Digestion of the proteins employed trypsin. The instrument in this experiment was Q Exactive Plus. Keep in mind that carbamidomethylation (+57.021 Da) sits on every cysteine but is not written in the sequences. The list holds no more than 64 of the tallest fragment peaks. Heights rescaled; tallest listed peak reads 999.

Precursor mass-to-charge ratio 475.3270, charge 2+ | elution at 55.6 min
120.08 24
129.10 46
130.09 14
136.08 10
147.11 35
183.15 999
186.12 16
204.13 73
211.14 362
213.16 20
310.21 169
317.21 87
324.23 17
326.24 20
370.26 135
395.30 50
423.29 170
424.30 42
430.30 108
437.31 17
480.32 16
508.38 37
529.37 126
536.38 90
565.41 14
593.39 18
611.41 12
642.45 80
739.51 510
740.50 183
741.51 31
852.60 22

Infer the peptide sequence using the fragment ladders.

Precursor at m/z 475.3270 and 2+, hence neutral mass 948.639 Da.

Take water plus a proton (19.018) as the start and read the y series from the C-terminus:
y1 147.11: +128.09 = K
y2 204.13: +57.02 = G
y3 317.21: +113.08 = L/I
y4 430.30: +113.09 = L/I
y5 529.37: +99.07 = V
y6 642.45: +113.08 = L/I
y7 739.51: +97.06 = P
y8 852.60: +113.09 = L/I
Intact peptide (MH+) less the final y ion: 97.05 = P

Calculated mass 948.637 Da; matched peptide PLPLVLLGK. The mass differences alone cannot distinguish L from I.

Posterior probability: 0.99
Interpreted peaks: y1-H2O at 129.10, y1-NH3 at 130.09, y1 at 147.11, a2 at 183.15, y2-H2O at 186.12, y2 at 204.13, b2 at 211.14, internal LV at 213.16, internal PLV at 310.21, y3 at 317.21, internal LPL at 324.23, internal LVL at 326.24, y7^2+ at 370.26, internal LPLV at 423.29, y4 at 430.30, y5 at 529.37, internal PLVLL at 536.38, y6 at 642.45, y7 at 739.51, y8 at 852.60